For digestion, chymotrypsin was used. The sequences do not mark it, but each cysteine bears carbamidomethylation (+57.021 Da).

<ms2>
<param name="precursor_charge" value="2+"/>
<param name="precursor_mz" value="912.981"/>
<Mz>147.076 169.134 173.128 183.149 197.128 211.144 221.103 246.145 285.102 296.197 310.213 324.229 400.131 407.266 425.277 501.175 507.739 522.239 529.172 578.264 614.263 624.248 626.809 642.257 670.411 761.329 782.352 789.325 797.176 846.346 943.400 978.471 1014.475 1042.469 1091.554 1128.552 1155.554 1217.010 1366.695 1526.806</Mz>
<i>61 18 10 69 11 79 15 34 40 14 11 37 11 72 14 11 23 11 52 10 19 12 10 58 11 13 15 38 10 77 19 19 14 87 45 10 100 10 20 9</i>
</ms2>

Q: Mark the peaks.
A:
mz,ion
147.076,y1+
169.134,internal PV-CO
183.149,internal LP-CO
197.128,internal PV
211.144,internal LP
221.103,b2-CH4SO+
246.145,y2+
285.102,b2+
310.213,internal PVL
324.229,internal LPI
400.131,b3+
407.266,internal PVLP
425.277,internal PIIT
501.175,a4+
529.172,b4+
614.263,a5+
624.248,b5-H2O+
626.809,b11++
642.257,b5+
670.411,y6+
761.329,a6+
782.352,b7-CH4SO+
789.325,b6+
846.346,b7+
943.400,b8+
978.471,b9-CH4SO+
1014.475,a9+
1042.469,b9+
1091.554,b10-CH4SO+
1155.554,b10+

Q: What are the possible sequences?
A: {"M[Oxidation]HDEIFGPVLPIITVQ": "99%"}

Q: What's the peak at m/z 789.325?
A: At m/z 789.325: b6+, corresponding to the first 6 residues (MHDEIF), charge 1+.

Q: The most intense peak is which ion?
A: What appears at m/z 1155.554 is b10+, namely the first 10 residues (MHDEIFGPVL), charge 1+.

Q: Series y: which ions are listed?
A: y1, y2 and y6.